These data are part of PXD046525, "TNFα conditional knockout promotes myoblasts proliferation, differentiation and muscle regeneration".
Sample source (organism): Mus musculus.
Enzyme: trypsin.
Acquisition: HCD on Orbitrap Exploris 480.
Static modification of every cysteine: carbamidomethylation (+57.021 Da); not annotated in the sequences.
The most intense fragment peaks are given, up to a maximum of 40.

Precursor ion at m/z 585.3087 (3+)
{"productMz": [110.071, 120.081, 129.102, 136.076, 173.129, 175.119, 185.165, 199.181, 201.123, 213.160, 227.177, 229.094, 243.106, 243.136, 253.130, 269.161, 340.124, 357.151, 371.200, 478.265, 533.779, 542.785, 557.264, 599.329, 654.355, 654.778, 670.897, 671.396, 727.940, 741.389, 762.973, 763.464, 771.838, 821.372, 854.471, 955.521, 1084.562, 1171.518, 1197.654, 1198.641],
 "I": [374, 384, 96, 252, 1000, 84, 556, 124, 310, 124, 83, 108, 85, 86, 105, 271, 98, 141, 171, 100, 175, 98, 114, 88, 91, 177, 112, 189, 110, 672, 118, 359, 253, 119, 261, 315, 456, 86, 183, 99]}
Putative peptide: SLNNQIETLLT[Dehydrated]PEGSR
Match confidence: 0.20
Not ruled out: SLNNQIETLLTPEGS[Dehydrated]R (0.10); SLNNQIETLLTPE[Dehydrated]GSR (0.05); none of these (0.65)
Too few site-determining ions to place the modification firmly.
Peaks accounted for (best match):
  173.129 a2
  175.119 y1
  199.181 int LL-CO
  201.123 b2
  227.177 int LL
  229.094 int NN
  243.136 int IE
  357.151 int NNQ
  371.200 y7^2
  478.265 y9^2
  533.779 y10-H2O^2
  542.785 y10^2
  557.264 b5
  599.329 y11^2
  654.355 y12-H2O^2
  741.389 y7
  854.471 y8
  955.521 y9
  1084.562 y10
  1197.654 y11